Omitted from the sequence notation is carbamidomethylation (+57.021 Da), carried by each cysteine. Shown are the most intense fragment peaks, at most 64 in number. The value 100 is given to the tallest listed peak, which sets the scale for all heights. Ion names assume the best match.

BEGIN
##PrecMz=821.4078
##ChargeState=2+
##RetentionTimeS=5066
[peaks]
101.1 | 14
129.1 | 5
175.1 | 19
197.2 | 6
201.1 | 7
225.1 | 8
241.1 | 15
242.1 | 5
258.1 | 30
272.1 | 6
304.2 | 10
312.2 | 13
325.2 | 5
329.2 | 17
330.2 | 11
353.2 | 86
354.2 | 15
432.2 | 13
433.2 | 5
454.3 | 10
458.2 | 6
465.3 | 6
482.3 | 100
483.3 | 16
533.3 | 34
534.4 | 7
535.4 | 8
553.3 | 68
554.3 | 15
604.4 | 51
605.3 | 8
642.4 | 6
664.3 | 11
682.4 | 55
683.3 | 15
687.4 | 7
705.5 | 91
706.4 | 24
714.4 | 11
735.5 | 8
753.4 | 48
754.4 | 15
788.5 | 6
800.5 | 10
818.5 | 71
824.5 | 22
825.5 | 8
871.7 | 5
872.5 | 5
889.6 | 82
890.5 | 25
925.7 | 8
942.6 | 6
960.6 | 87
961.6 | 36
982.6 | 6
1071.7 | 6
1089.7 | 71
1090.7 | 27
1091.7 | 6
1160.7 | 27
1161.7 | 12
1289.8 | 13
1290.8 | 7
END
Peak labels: 482.3 b4 | 705.5 y6 | 960.6 y9 | 353.2 b3 | 889.6 y8 | 818.5 y7 | 1089.7 y10 | 553.3 b5 | 682.4 b6 | 604.4 y5 | 753.4 b7 | 961.6 y9 isotope | 533.3 y4 | 1160.7 y11 | 1090.7 y10 isotope | 890.5 y8 isotope | 706.4 y6 isotope | 824.5 b8 | 175.1 y1 | 483.3 b4 isotope | 754.4 b7 isotope | 354.2 b3 isotope | 554.3 b5 isotope | 683.3 b6 isotope | 1289.8 y12 | 432.2 y3 | 1161.7 y11 isotope | 664.3 b6-H2O | 304.2 y2 | 800.5 y7-H2O | 454.3 a4 | 605.3 y5 isotope | 535.4 b5-H2O | 735.5 b7-H2O | 825.5 b8 isotope | 225.1 b2 | 534.4 y4 isotope | 687.4 y6-H2O | 1290.8 y12 isotope | 1071.7 y10-H2O | 942.6 y9-H2O | 465.3 b4-NH3 | 197.2 a2 | 871.7 y8-H2O | 325.2 a3 | 433.2 y3 isotope
First choice: (-17.03)-QLQEAEAALTATQER (99%)
Modified residues: cyclisation to pyroglutamate on the N-terminus; Molecular formula: C68H112N20O27; Theoretical neutral mass: 1640.8006 Da; Mass error: +0.3 ppm; Intensity explained: 88%; Backbone bonds with an ion: 13 of 14; Protein's organism: Toxoplasma gondii; Neutral mass: 1640.801 Da; Order not shown by the fragments: Q1-L2

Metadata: The sample was taken from Toxoplasma gondii. Digested with trypsin. Instrument = Orbitrap Eclipse. Fragment tolerance: 0.5 m/z.